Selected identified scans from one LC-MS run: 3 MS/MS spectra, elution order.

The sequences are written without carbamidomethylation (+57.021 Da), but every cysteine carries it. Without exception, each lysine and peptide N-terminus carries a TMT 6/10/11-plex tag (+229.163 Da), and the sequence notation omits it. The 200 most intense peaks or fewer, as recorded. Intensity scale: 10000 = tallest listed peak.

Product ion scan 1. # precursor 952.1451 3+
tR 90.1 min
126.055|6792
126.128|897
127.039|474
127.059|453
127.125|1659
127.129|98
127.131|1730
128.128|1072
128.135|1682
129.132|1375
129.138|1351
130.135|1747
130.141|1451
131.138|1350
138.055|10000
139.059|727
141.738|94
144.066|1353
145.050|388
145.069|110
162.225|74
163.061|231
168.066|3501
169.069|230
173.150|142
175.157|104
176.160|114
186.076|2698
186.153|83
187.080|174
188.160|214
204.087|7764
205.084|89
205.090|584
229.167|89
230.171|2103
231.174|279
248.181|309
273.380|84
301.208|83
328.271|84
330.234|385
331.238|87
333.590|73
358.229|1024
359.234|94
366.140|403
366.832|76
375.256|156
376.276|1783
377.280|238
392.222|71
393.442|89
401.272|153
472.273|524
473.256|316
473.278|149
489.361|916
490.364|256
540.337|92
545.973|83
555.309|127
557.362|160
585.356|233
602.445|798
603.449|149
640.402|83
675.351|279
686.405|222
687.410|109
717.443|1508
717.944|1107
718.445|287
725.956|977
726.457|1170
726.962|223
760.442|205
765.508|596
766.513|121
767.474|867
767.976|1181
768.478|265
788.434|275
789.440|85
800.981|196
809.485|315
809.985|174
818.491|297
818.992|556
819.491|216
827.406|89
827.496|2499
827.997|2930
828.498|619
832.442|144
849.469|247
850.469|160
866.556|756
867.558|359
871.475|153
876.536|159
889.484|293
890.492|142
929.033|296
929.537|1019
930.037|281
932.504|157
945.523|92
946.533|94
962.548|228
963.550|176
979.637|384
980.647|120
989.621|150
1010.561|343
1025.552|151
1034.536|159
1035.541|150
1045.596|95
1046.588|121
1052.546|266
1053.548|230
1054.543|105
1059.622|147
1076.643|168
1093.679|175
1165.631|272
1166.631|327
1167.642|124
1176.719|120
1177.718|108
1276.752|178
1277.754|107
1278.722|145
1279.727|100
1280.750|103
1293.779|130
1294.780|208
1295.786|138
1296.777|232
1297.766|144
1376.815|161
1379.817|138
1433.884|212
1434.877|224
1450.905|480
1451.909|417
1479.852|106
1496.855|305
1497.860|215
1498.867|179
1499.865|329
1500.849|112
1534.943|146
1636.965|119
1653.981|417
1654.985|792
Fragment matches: {"376.276": "y1 +K", "489.361": "y2 +L", "602.445": "y3 +L", "765.508": "y4 +Y", "866.556": "y5 +T", "979.637": "y6 +I", "1093.679": "y7 +N", "358.229": "b1 +Q", "472.273": "b2 +N", "585.356": "b3 +I", "686.405": "b4 +T", "849.469": "b5 +Y", "962.548": "b6 +L", "832.442": "b5-NH3", "330.234": "a1", "557.362": "a3", "138.055": "ox HexNAc fragment", "144.066": "ox HexNAc fragment", "168.066": "ox HexNAc-2H2O", "186.076": "ox HexNAc-H2O", "204.087": "ox HexNAc", "366.140": "ox HexHexNAc", "725.956": "Y0++", "827.496": "Y1++", "929.033": "Y2++", "1450.905": "Y0", "1653.981": "Y1", "230.171": "whole tag", "126.128": "reporter ion", "127.125": "reporter ion", "127.129": "reporter ion", "127.131": "reporter ion", "128.128": "reporter ion", "128.135": "reporter ion", "129.132": "reporter ion", "129.138": "reporter ion", "130.135": "reporter ion", "130.141": "reporter ion", "131.138": "reporter ion", "139.059": "ox HexNAc fragment iso1", "145.069": "ox HexNAc fragment iso1", "169.069": "ox HexNAc-2H2O iso1", "187.080": "ox HexNAc-H2O iso1", "205.090": "ox HexNAc iso1", "231.174": "whole tag iso1", "331.238": "a1 iso1", "359.234": "b1 iso1", "377.280": "y1 iso1", "473.278": "b2 iso1", "490.364": "y2 iso1", "603.449": "y3 iso1", "687.410": "b4 iso1", "726.457": "Y0++ iso1", "726.962": "Y0++ iso2", "766.513": "y4 iso1", "827.997": "Y1++ iso1", "828.498": "Y1++ iso2", "850.469": "b5 iso1", "867.558": "y5 iso1", "963.550": "b6 iso1", "980.647": "y6 iso1", "1451.909": "Y0 iso1", "1654.985": "Y1 iso1"}
Peptide matches: {"QNITYLLK plus an N-glycan near 1404 Da; its composition is open": 0.90}

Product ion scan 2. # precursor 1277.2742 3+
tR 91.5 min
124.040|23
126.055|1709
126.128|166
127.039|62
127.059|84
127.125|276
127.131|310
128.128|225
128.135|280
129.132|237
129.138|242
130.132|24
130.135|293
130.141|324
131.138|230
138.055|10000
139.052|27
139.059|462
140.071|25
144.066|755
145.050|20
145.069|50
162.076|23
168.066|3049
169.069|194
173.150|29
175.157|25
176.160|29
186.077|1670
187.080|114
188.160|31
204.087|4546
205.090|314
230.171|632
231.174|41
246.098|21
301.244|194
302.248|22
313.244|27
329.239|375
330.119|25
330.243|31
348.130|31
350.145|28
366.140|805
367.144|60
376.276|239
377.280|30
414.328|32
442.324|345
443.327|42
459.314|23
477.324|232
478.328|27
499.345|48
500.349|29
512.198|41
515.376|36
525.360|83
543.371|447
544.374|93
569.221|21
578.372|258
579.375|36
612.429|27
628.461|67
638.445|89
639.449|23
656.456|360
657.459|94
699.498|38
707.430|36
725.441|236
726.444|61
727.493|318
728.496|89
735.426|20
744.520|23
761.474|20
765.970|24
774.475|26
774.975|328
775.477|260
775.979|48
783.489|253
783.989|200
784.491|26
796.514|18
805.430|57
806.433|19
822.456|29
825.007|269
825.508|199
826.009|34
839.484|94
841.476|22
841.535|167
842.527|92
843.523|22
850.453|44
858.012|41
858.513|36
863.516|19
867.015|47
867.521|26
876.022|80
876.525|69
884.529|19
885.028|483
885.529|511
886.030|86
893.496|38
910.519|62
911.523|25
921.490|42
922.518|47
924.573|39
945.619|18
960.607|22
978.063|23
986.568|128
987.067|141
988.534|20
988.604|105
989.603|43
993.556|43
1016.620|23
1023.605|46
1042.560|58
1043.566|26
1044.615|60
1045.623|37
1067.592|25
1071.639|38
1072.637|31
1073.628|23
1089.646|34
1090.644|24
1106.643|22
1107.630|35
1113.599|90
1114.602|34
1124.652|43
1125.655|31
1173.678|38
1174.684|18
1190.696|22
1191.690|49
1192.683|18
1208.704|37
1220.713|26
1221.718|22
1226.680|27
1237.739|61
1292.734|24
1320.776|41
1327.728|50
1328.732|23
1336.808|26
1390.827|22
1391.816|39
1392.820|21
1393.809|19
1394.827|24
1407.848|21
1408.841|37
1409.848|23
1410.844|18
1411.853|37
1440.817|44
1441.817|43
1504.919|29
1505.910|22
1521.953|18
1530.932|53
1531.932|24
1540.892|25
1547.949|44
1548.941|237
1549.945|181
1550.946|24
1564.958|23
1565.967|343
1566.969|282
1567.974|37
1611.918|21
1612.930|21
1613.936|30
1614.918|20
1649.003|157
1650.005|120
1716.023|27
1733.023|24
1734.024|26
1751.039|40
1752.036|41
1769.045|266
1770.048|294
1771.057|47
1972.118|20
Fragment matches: {"376.276": "y1 +K", "477.324": "y2 +T", "578.372": "y3 +T", "725.441": "y4 +F", "329.239": "b1 +V", "442.324": "b2 +L", "543.371": "b3 +T", "656.456": "b4 +L", "727.493": "b5 +A", "841.535": "b6 +N", "988.604": "b7 +F", "459.314": "y2-H2O", "707.430": "y4-H2O", "301.244": "a1", "628.461": "a4", "699.498": "a5", "960.607": "a7", "138.055": "ox HexNAc fragment", "144.066": "ox HexNAc fragment", "168.066": "ox HexNAc-2H2O", "186.077": "ox HexNAc-H2O", "204.087": "ox HexNAc", "366.140": "ox HexHexNAc", "783.489": "Y0++", "885.028": "Y1++", "986.568": "Y2++", "1565.967": "Y0", "1769.045": "Y1", "230.171": "whole tag", "126.128": "reporter ion", "127.125": "reporter ion", "127.131": "reporter ion", "128.128": "reporter ion", "128.135": "reporter ion", "129.132": "reporter ion", "129.138": "reporter ion", "130.132": "reporter ion", "130.135": "reporter ion", "130.141": "reporter ion", "131.138": "reporter ion", "139.059": "ox HexNAc fragment iso1", "145.069": "ox HexNAc fragment iso1", "169.069": "ox HexNAc-2H2O iso1", "187.080": "ox HexNAc-H2O iso1", "205.090": "ox HexNAc iso1", "231.174": "whole tag iso1", "302.248": "a1 iso1", "330.243": "b1 iso1", "367.144": "ox HexHexNAc iso1", "377.280": "y1 iso1", "443.327": "b2 iso1", "478.328": "y2 iso1", "544.374": "b3 iso1", "579.375": "y3 iso1", "657.459": "b4 iso1", "726.444": "y4 iso1", "728.496": "b5 iso1", "783.989": "Y0++ iso1", "784.491": "Y0++ iso2", "885.529": "Y1++ iso1", "886.030": "Y1++ iso2", "987.067": "Y2++ iso1", "989.603": "b7 iso1", "1566.969": "Y0 iso1", "1567.974": "Y0 iso2", "1770.048": "Y1 iso1", "1771.057": "Y1 iso2"}
Peptide matches: {"VLTLANFTTK plus an N-glycan near 2264 Da; its composition is open": 0.90}

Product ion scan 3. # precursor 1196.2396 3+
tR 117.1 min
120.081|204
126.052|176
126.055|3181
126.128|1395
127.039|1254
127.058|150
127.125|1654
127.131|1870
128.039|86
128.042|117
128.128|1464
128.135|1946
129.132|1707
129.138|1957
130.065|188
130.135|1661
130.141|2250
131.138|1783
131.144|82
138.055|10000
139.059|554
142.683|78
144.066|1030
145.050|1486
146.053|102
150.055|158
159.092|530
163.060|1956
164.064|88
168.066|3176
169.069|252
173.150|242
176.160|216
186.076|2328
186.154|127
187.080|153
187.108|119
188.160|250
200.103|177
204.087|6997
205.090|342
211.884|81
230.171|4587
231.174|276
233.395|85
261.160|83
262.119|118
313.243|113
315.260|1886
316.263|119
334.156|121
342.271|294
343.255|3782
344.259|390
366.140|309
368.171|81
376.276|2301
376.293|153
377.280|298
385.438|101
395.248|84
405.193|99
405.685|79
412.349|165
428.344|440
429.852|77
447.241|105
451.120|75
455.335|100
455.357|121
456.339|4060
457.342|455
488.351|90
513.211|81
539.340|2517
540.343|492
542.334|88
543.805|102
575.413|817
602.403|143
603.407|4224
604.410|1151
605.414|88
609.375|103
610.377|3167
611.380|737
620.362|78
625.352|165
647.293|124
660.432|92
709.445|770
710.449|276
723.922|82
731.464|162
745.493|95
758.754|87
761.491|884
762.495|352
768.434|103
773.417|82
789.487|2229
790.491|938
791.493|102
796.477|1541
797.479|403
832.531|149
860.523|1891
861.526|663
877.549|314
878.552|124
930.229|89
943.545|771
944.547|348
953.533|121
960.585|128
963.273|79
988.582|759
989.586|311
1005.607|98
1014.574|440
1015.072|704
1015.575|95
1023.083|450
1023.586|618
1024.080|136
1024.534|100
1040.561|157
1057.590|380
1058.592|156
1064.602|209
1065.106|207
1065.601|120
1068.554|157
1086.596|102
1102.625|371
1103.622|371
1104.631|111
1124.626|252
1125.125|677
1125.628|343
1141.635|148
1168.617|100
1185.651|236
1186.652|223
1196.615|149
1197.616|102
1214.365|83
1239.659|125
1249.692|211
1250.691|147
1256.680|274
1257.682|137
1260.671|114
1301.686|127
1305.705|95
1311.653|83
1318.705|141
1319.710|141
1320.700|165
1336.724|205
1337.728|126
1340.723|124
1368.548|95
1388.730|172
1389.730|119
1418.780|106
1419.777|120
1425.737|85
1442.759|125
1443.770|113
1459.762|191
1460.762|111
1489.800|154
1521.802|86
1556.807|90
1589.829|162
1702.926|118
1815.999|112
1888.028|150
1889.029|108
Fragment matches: {"376.276": "y1 +K", "539.340": "y2 +Y", "610.377": "y3 +A", "709.445": "y4 +V", "796.477": "y5 +S", "943.545": "y6 +F", "1057.590": "y7 +N", "1185.651": "y8 +Q", "1256.680": "y9 +A", "1442.759": "y10 +W", "1589.829": "y11 +F", "1702.926": "y12 +L", "343.255": "b1 +I", "456.339": "b2 +L", "603.407": "b3 +F", "789.487": "b4 +W", "860.523": "b5 +A", "988.582": "b6 +Q", "1102.625": "b7 +N", "1249.692": "b8 +F", "1336.724": "b9 +S", "1040.561": "y7-NH3", "1168.617": "y8-NH3", "1239.659": "y9-NH3", "1318.705": "b9-H2O", "1319.710": "b9-NH3", "1418.780": "b10-NH3", "1489.800": "b11-NH3", "315.260": "a1", "428.344": "a2", "575.413": "a3", "761.491": "a4", "832.531": "a5", "960.585": "a6", "138.055": "ox HexNAc fragment", "144.066": "ox HexNAc fragment", "168.066": "ox HexNAc-2H2O", "186.076": "ox HexNAc-H2O", "204.087": "ox HexNAc", "366.140": "ox HexHexNAc", "1023.083": "Y0++", "1124.626": "Y1++", "187.108": "internal-SV", "200.103": "internal-AQ", "261.160": "internal-LF", "262.119": "internal-NF", "334.156": "internal-FW", "405.193": "internal-FWA", "447.241": "internal-LFW", "120.081": "imm. F", "159.092": "imm. W", "230.171": "whole tag", "126.128": "reporter ion", "127.125": "reporter ion", "127.131": "reporter ion", "128.128": "reporter ion", "128.135": "reporter ion", "129.132": "reporter ion", "129.138": "reporter ion", "130.135": "reporter ion", "130.141": "reporter ion", "131.138": "reporter ion", "131.144": "reporter ion", "139.059": "ox HexNAc fragment iso1", "169.069": "ox HexNAc-2H2O iso1", "187.080": "ox HexNAc-H2O iso1", "205.090": "ox HexNAc iso1", "231.174": "whole tag iso1", "316.263": "a1 iso1", "344.259": "b1 iso1", "377.280": "y1 iso1", "457.342": "b2 iso1", "540.343": "y2 iso1", "604.410": "b3 iso1", "605.414": "b3 iso2", "611.380": "y3 iso1", "710.449": "y4 iso1", "762.495": "a4 iso1", "790.491": "b4 iso1", "791.493": "b4 iso2", "797.479": "y5 iso1", "861.526": "b5 iso1", "944.547": "y6 iso1", "989.586": "b6 iso1", "1023.586": "Y0++ iso1", "1024.080": "Y0++ iso2", "1058.592": "y7 iso1", "1103.622": "b7 iso1", "1104.631": "b7 iso2", "1125.125": "Y1++ iso1", "1125.628": "Y1++ iso2", "1186.652": "y8 iso1", "1250.691": "b8 iso1", "1257.682": "y9 iso1", "1337.728": "b9 iso1", "1419.777": "b10-NH3 iso1", "1443.770": "y10 iso1"}
Peptide matches: {"ILFWAQN(+1540.53)FSVAYK at M+1": 0.90}

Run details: Source species: Mus musculus. Recorded for this sample: material: spinal cord, Triton X-100 insoluble fraction; extract: 0.5% Triton X-100 insoluble fraction. Digestion enzyme: trypsin. Instrument = Orbitrap Fusion Lumos.